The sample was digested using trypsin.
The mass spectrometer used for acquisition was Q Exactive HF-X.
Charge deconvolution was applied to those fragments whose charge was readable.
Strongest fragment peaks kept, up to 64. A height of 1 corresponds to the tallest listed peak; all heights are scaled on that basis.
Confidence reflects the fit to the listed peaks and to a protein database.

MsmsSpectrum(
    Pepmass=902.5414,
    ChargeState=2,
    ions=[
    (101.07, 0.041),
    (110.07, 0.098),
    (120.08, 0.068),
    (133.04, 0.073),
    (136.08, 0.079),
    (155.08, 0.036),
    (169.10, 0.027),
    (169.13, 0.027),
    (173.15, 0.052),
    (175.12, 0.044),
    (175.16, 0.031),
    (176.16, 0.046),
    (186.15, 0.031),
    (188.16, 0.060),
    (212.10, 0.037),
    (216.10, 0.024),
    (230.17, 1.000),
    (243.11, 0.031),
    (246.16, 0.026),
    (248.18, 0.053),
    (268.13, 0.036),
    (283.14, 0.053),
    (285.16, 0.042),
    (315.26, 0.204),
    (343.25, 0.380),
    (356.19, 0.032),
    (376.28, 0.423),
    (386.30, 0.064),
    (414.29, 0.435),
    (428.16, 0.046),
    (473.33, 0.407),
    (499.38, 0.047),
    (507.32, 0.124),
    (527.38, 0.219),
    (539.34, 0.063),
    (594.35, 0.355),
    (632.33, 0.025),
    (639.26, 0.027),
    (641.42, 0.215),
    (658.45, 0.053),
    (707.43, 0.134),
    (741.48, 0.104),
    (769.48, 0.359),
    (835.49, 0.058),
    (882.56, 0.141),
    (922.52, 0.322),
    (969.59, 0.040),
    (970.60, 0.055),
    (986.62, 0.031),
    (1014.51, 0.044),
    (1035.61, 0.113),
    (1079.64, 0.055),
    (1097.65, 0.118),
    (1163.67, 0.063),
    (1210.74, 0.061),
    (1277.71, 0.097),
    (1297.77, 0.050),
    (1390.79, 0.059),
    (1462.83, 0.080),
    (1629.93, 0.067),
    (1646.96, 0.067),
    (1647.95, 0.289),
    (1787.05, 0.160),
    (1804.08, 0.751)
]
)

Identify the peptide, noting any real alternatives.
{"(tmt)-LALNQISQISMK(tmt)": "firm"}

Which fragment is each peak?
101.07 immonium Q | 216.10 int SQ | 230.17 intact tag | 243.11 int NQ | 315.26 a1 | 343.25 b1 | 356.19 int LNQ | 376.28 y1 | 386.30 a2 | 414.29 b2 | 499.38 a3 | 507.32 y2 | 527.38 b3 | 594.35 y3 | 641.42 b4 | 707.43 y4 | 741.48 a5 | 769.48 b5 | 835.49 y5 | 882.56 b6 | 922.52 y6 | 969.59 b7 | 1035.61 y7 | 1079.64 b8-H2O | 1097.65 b8 | 1163.67 y8 | 1210.74 b9 | 1277.71 y9 | 1297.77 b10 | 1390.79 y10 | 1804.08 p